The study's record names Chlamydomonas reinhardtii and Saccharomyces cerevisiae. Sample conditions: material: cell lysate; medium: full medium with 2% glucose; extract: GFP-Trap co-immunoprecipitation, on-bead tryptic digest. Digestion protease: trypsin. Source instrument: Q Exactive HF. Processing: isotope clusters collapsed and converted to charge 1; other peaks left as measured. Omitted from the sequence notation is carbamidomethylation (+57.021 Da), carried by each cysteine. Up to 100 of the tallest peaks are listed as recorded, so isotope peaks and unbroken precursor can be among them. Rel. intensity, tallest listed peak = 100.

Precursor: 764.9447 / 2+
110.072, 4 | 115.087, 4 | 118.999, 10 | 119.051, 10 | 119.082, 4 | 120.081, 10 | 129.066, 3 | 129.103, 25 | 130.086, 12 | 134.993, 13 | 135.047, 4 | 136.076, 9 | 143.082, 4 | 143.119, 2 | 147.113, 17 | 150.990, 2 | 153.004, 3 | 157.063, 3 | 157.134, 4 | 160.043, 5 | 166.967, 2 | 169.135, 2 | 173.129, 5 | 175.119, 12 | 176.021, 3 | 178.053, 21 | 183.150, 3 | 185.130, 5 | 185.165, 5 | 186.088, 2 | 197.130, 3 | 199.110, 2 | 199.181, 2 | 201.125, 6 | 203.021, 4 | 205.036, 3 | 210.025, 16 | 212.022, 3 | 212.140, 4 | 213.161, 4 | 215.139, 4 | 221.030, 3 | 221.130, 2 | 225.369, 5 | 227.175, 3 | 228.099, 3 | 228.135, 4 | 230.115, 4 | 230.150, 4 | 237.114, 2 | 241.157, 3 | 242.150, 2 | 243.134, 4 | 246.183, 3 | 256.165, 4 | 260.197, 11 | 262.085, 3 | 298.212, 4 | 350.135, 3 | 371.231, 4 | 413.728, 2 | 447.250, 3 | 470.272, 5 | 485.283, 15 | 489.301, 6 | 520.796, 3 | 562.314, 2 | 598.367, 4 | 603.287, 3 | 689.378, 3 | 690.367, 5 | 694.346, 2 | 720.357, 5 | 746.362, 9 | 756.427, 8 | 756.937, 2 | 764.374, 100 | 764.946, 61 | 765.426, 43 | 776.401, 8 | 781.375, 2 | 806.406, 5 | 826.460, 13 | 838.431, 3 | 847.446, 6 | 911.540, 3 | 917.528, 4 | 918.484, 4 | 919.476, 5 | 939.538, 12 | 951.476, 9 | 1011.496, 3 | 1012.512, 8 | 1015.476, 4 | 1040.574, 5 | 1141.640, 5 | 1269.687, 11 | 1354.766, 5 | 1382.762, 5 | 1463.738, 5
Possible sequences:
- RQSLINNITTQLK | 99%
Modifications: none | Calculated mass: 1527.8733 Da | Mass error: +1.0 ppm | Share of listed intensity explained: 31% | Cleavages seen: 8 of 12 | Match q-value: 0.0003 | Stretches of unproven order: R1-L4
Marked peaks:
- y1-H2O+, 129.103
- y1-NH3+, 130.086
- y1+, 147.113
- y2+, 260.197
- y3-NH3+, 371.231
- b7++, 413.728
- b8++, 470.272
- b4+, 485.283
- y4+, 489.301
- b9++, 520.796
- b10-H2O++, 562.314
- b5+, 598.367
- parent-NH3++, 756.427
- parent++, 764.946
- b7+, 826.460
- a8+, 911.540
- b8+, 939.538
- b9+, 1040.574
- b10+, 1141.640
- b11+, 1269.687
- y12-H2O+, 1354.766
- b12+, 1382.762